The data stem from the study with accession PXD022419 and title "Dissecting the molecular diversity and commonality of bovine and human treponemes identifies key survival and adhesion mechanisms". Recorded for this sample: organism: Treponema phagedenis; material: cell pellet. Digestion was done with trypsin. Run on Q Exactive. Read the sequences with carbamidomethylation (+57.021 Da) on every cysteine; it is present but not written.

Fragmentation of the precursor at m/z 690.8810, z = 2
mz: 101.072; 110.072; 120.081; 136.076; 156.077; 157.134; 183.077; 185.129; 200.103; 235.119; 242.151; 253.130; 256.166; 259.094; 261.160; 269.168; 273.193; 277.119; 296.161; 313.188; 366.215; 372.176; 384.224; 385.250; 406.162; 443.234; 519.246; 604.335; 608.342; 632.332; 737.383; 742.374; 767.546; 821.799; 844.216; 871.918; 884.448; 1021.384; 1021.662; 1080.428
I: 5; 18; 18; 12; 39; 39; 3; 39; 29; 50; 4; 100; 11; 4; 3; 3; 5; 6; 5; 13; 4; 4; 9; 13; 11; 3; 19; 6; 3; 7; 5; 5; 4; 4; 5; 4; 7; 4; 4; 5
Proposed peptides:
#1 ALAQLFEELIPH (near certain, 99%)
Calculated mass: 1379.7449 Da
Precursor mass error: +1.8 ppm
Explained intensity: 83%
Cleavages seen: 9 of 11
Source protein: Methionine aminopeptidase (map, A0A0B7GVS1)
Fragment annotation:
m/z 101.072: immonium Q
m/z 110.072: immonium H
m/z 120.081: immonium F
m/z 156.077: y(1)
m/z 157.134: a(2)
m/z 185.129: b(2)
m/z 200.103: internal AQ
m/z 235.119: y(2)-H2O
m/z 242.151: internal QL
m/z 253.130: y(2)
m/z 256.166: b(3)
m/z 259.094: internal EE
m/z 261.160: internal LF
m/z 277.119: internal FE
m/z 313.188: internal LAQ
m/z 366.215: y(3)
m/z 372.176: internal EEL
m/z 384.224: b(4)
m/z 406.162: internal FEE
m/z 519.246: internal LFEE
m/z 608.342: y(5)
m/z 737.383: y(6)
m/z 884.448: y(7)